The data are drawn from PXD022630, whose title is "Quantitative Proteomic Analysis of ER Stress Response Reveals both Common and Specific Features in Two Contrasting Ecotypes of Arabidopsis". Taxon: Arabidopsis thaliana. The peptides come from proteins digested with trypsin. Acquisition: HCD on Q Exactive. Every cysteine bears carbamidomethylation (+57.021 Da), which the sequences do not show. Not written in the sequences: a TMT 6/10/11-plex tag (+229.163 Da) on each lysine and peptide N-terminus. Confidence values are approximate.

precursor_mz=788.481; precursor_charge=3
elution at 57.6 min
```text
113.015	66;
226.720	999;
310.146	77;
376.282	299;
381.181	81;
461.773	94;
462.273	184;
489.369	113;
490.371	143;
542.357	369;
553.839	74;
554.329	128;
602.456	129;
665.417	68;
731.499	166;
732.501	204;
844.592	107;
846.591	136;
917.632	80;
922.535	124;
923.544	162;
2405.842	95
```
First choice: ALQPPDALAVENAIELLK
Assignment confidence: very likely, 90%
Formula: C102[13C]8H185N23[15N]2O31 | Calculated mass: 2362.3877 Da | Bonds covered: 7 of 17 | Precursor neutral mass: 2362.421 Da | Order taken from the database: A1-Q3, P4-A7, L8-A13
Assignments:
310.146 PPD internal
376.282 y1
381.181 PPDA internal
489.369 y2
542.357 b3
602.456 y3
731.499 y4
844.592 y5
922.535 b7